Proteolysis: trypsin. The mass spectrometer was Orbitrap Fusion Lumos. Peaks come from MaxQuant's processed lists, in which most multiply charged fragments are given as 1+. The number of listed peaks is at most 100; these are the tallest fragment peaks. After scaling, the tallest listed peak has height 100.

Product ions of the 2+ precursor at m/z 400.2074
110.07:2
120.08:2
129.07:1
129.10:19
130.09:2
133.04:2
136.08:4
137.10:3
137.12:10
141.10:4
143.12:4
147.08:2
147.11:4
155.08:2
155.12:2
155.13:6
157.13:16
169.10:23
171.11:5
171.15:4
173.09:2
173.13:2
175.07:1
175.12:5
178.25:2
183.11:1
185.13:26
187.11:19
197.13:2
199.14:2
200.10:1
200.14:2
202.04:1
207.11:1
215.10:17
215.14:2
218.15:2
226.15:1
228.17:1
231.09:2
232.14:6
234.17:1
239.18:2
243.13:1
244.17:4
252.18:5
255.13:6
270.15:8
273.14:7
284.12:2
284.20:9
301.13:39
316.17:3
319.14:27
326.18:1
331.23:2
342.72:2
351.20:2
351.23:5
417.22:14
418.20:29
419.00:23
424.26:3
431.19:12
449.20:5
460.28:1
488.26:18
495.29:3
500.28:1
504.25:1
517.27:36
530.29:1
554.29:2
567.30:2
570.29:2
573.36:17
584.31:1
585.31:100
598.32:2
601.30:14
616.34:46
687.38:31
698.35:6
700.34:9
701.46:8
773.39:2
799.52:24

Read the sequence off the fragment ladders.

The neutral mass calculated from the precursor m/z 400.2074 and charge 2+ is 798.400 Da.

In the y series, reading runs from the C-terminus and begins at water plus a proton (19.018):
y1 155.13: +136.11 = K(+8.01)
y2 270.15: +115.02 = D
y3 417.22: +147.07 = F
y4 488.26: +71.04 = A
y5 585.31: +97.05 = P
y6 700.34: +115.03 = D
Remaining mass between the last y ion and MH+: 99.07 = V

The matching peptide is VDPAFDK[Label:13C(6)15N(2)]; 798.400 Da is its calculated mass.

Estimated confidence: secure, 99%
Assigned peaks:
120.08: immonium F
137.12: y(1)-H2O+
155.13: y(1)+
187.11: a(2)+
215.10: b(2)+
270.15: y(2)+
284.12: int. DPA
316.17: int. PAF
417.22: y(3)+
431.19: int. DPAF
488.26: y(4)+
567.30: y(5)-H2O+
585.31: y(5)+
700.34: y(6)+